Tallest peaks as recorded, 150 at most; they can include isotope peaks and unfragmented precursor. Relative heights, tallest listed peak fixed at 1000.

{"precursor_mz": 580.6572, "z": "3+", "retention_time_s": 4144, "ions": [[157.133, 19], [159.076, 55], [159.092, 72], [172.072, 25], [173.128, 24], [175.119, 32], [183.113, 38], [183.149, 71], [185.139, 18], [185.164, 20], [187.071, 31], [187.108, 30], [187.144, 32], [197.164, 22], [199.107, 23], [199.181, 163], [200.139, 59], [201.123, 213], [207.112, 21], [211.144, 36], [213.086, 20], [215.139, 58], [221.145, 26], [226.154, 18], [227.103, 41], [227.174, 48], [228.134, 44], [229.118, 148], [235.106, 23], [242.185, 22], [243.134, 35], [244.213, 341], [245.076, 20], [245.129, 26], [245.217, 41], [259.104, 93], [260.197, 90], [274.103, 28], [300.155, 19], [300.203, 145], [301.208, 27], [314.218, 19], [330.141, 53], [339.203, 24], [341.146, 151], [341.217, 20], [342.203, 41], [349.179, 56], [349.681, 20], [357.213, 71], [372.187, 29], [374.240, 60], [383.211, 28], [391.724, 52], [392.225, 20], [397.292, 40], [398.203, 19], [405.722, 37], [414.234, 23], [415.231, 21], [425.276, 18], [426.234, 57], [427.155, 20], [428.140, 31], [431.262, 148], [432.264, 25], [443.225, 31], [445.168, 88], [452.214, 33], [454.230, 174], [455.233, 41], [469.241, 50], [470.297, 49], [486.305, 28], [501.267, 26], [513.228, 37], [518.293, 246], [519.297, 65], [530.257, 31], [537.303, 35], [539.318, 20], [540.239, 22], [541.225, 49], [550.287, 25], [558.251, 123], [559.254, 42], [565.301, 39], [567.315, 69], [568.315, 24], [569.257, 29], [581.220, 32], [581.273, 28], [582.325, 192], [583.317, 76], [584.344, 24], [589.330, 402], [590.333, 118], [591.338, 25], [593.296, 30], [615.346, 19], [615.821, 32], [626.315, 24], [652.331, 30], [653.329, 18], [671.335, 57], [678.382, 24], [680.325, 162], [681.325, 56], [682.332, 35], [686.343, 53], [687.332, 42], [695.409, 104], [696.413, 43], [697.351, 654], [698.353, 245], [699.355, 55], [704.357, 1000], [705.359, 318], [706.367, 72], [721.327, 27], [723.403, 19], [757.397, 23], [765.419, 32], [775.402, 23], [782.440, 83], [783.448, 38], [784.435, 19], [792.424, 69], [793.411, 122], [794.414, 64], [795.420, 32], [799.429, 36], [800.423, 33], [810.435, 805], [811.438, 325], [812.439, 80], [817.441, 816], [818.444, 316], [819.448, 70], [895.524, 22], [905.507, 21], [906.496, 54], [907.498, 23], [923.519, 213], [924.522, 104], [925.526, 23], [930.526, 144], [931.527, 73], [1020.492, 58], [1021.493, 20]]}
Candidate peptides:
1) DLKPENILIDASGNIK	99%
Modifications: none | Elemental formula: C76H130N20O26 | Calculated mass: 1738.9465 Da | Error: +1.9 ppm | Bonds covered: 11 of 15 | Protein match: non-specific serine/threonine protein kinase (EHI_004790, A0A8U0WQ28) | Location: 145-160 | Taxon: Entamoeba histolytica | Observed mass: 1738.950 Da | Residues the ladder does not order: D1-L2, P4-N6, I15-K16
Explained peaks: y2 at 260.197; y3 at 374.240; y4 at 431.262; y5 at 518.293; y6 at 589.330; y7 at 704.357; y8 at 817.441; y9 at 930.526; b2 at 229.118; b3 at 357.213; b6 at 697.351; b6++ at 349.179; b7 at 810.435; b7++ at 405.722; b8 at 923.519; y2-H2O at 242.185; y4-NH3 at 414.234; y5-NH3 at 501.267; y7-H2O at 686.343; y7-NH3 at 687.332; y8-H2O at 799.429; y8-NH3 at 800.423; b3-H2O at 339.203; b5-H2O at 565.301; b6-NH3 at 680.325; b7-H2O at 792.424; b7-NH3 at 793.411; b8-H2O at 905.507; b8-NH3 at 906.496; b10-H2O++ at 567.315; a2 at 201.123; a7 at 782.440; a8 at 895.524; int AS at 159.076; int GN at 172.072; int DA at 187.071; int PE-CO at 199.107; int IL-CO at 199.181; int NI-CO at 200.139; int KP at 226.154; int PE at 227.103; int IL at 227.174; int NI at 228.134; int SGN at 259.104; int DAS at 274.103; int IDA at 300.155; int ASGN at 330.141; int PEN at 341.146; int NIL at 341.217; int LID at 342.203; int SGNI at 372.187; int PENI at 454.230; int KPEN at 469.241; b6++ isotope at 349.681; y4 isotope at 432.264; int PENI isotope at 455.233; y5 isotope at 519.297; y6 isotope at 590.333; y6 2nd isotope at 591.338; b6-NH3 isotope at 681.325; b6-NH3 2nd isotope at 682.332; b6 isotope at 698.353; b6 2nd isotope at 699.355; y7 isotope at 705.359; y7 2nd isotope at 706.367; a7 isotope at 783.448; b7-NH3 isotope at 794.414; b7-NH3 2nd isotope at 795.420; b7 isotope at 811.438; b7 2nd isotope at 812.439; y8 isotope at 818.444; y8 2nd isotope at 819.448; b8-NH3 isotope at 907.498; b8 isotope at 924.522; b8 2nd isotope at 925.526; y9 isotope at 931.527

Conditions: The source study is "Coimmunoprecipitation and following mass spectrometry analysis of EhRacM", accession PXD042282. organism=Entamoeba histolytica HM-1:IMSS. Experimental condition: strain: HM-1:IMSS; material: trophozoites; genotype: empty vector (pEhEx-HA mock); treatment: DSP crosslinking; medium: BIS medium; extract: anti-HA co-immunoprecipitation eluate. Digestion was done with trypsin. The data come from Orbitrap Fusion Lumos.